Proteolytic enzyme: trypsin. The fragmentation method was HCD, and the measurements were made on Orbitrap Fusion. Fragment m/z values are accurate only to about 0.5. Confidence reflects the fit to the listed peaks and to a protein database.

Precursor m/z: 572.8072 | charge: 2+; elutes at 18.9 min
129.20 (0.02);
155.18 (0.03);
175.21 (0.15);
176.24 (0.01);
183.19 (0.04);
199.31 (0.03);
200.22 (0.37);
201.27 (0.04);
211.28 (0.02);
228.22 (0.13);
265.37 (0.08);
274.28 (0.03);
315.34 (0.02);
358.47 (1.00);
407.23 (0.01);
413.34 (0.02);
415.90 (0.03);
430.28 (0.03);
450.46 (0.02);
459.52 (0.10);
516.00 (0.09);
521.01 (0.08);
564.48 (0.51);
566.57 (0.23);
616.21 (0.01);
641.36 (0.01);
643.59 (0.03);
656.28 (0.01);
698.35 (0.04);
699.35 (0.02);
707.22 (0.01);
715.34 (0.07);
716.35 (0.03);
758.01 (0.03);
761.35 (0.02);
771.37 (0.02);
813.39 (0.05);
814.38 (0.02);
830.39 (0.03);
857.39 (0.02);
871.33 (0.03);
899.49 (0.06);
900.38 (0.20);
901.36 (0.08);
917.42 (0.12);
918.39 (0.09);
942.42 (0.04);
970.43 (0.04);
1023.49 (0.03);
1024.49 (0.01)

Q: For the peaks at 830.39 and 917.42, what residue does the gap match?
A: A residue mass of 87.03, that of serine (S), matches the observed gap of 87.03.

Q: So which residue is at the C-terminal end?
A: The residue is arginine (R).

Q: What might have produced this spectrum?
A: NLSDGEVRVR (prob. 0.99)

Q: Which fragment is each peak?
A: y1 = 175.21, a2 = 200.22, b2 = 228.22, y2 = 274.28, y6++ = 358.47, y7++ = 415.90, y8++ = 459.52, y9++ = 516.00, b6 = 616.21, y7-NH3 = 813.39, y7-NH3 iso1 = 814.38, y7 = 830.39, b8 = 871.33, y8-H2O = 899.49, y8-NH3 = 900.38, y8-NH3 iso1 = 901.36, y8 = 917.42, y8 iso1 = 918.39, a9 = 942.42, b9 = 970.43